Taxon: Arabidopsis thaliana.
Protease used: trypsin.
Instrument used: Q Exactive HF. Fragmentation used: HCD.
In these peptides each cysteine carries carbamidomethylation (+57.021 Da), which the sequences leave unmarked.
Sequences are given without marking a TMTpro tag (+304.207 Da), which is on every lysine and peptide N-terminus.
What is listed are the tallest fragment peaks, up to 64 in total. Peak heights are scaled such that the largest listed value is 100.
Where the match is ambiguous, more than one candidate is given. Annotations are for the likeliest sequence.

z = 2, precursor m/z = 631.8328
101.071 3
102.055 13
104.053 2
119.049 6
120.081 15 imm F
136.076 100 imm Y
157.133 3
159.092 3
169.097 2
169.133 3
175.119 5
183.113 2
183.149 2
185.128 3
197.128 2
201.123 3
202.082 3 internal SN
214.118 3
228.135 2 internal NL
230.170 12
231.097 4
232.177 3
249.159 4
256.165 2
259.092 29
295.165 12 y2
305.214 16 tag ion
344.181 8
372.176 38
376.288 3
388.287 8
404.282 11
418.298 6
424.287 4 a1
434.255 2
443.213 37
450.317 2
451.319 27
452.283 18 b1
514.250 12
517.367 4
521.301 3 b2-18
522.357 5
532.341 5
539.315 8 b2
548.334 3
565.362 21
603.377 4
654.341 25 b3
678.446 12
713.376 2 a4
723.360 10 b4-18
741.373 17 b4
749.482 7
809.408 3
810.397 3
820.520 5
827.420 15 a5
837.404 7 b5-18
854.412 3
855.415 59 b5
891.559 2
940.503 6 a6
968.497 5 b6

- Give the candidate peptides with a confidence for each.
  - FSDSNLYL	firm

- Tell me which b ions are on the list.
  b1, b2, b3, b4, b5 and b6.

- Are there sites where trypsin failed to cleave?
  No site was missed.

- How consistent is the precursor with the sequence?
  Theoretical m/z 631.8330; mass error -0.4 ppm.